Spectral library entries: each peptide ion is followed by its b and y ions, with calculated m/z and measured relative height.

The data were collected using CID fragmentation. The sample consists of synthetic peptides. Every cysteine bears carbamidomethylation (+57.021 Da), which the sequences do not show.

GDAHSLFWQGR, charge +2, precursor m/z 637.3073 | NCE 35
232.1404 45 y2+
360.1990 91 y3+
364.6718 61 b7++
381.1517 151 b4+
468.1837 136 b5+
515.7645 333 y8++
546.2783 363 y4+
551.2831 999 y9++
581.2678 303 b6+
608.7965 30 y10++
693.3467 500 y5+
728.3362 197 b7+
806.4308 363 y6+
893.4628 863 y7+
914.4155 76 b8+
1030.5217 30 y8+
1042.4741 61 b9+
1099.4956 45 b10+

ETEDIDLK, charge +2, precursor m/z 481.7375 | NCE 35
147.1128 40 y1+
231.0975 10 b2+
260.1969 170 y2+
366.6924 50 y6++
375.2238 999 y3+
488.3079 180 y4+
603.3348 230 y5+
703.2781 40 b6+
732.3774 80 y6+

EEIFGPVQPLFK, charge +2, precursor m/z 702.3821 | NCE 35
259.0925 90 b2+
294.1812 40 y2+
372.1765 160 b3+
414.7525 40 y7++
443.2633 20 y8++
504.3181 529 y4+
516.7975 280 y9++
519.2449 110 b4+
573.3395 170 y10++
576.2664 110 b5+
632.3766 190 y5+
637.8608 10 y11++
673.3192 20 b6+
731.4450 10 y6+
772.3876 40 b7+
828.4978 639 y7+
885.5193 999 y8+
900.4462 210 b8+
1032.5876 549 y9+
1110.5830 50 b10+
1145.6718 70 y10+
1257.6514 80 b11+

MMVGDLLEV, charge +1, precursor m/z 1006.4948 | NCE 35
360.2129 30 y3+
362.1566 10 b3+
419.1781 40 b4+
473.2970 50 y4+
534.2051 100 b5+
588.3239 80 y5+
645.3454 90 y6+
647.2891 310 b6+
744.4138 250 y7+
760.3732 759 b7+
875.4543 50 y8+
889.4158 999 b8+

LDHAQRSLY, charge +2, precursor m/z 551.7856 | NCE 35
182.0812 20 y1+
295.1652 20 y2+
333.6821 30 y5++
361.1906 20 b6++
366.1772 90 b3+
382.1973 20 y3+
404.7067 150 b7++
437.7301 999 y7++
461.2487 619 b8++
495.2436 110 y8++
538.2984 70 y4+
565.2729 20 b5+
666.3569 170 y5+
721.3740 30 b6+
737.3940 210 y6+
808.4060 40 b7+
874.4530 30 y7+
921.4901 40 b8+

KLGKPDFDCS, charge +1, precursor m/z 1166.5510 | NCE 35
427.3027 130 b4+
524.3555 20 b5+
528.1759 20 y4+
639.3824 270 b6+
643.2028 20 y5+
740.2556 999 y6+
786.4509 170 b7+
868.3505 150 y7+
901.4778 869 b8+
925.3720 539 y8+
1038.4561 360 y9+
1061.5084 310 b9+

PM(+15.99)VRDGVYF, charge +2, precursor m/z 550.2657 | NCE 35
166.0863 110 y1+
245.0954 90 b2+
329.1496 500 y2+
336.6603 30 b6++
344.1638 30 b3+
386.1945 160 b7++
428.2180 50 y3+
467.7262 979 b8++
485.2395 30 y4+
500.2650 80 b4+
501.7393 30 y8++
615.2919 140 b5+
672.3134 40 b6+
756.3675 60 y6+
771.3818 999 b7+
855.4359 180 y7+
934.4451 320 b8+
1002.4713 40 y8+

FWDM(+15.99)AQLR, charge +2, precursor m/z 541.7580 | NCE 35
175.1190 96 y1+
244.1530 11 y4++
288.2030 74 y2+
334.1550 330 b2+
375.1842 21 y6++
416.2616 64 y3+
449.1819 85 b3+
468.2238 170 y7++
487.2987 117 y4+
596.2173 74 b4+
634.3341 149 y5+
667.2545 42 b5+
749.3610 999 y6+
795.3130 42 b6+
908.3971 74 b7+
935.4404 42 y7+

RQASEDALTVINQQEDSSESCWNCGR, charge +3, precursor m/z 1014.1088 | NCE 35
346.6503 10 y5++
356.2041 30 b3+
392.1711 150 y3+
426.6656 20 y6++
436.2170 30 b8++
443.2361 40 b4+
470.1816 20 y7++
486.7409 50 b9++
506.2140 350 y4+
534.7029 30 y8++
536.2751 90 b10++
572.2787 60 b5+
592.8171 60 b11++
621.7349 40 y10++
649.8386 50 b12++
679.2484 30 y11++
687.3057 190 b6+
692.2933 390 y5+
713.8679 110 b13++
743.7697 60 y12++
758.3428 220 b7+
777.8972 100 b14++
807.7990 50 y13++
842.4185 240 b15++
852.3240 500 y6+
871.4268 659 b8+
899.9319 240 b16++
928.8498 440 y15++
939.3560 999 y7+
943.4479 609 b17++
972.4745 539 b9+
985.3918 729 y16++
986.9640 380 b18++
1034.9260 140 y17++
1051.4852 320 b19++
1068.3986 350 y8+
1071.5430 839 b10+
1085.4498 440 y18++
1095.0012 310 b20++
1141.9918 70 y19++
1155.4307 340 y9+
1175.0166 130 b21++
1177.5104 60 y20++
1184.6270 669 b11+
1235.0239 80 y21++
1242.4626 340 y10+
1268.0563 140 b22++
1298.6699 210 b12+
1299.5452 210 y22++
1325.0778 430 b23++
1357.4896 300 y11+
1378.5797 40 y24++
1405.0930 180 b24++
1426.7285 130 b13+
1433.6038 100 b25++
1442.6090 30 y25++
1486.5322 180 y12+
1554.7871 40 b14+
1614.5907 110 y13+
1742.6493 40 y14+
1798.8566 10 b16+
1856.6923 130 y15+
1969.7764 60 y16+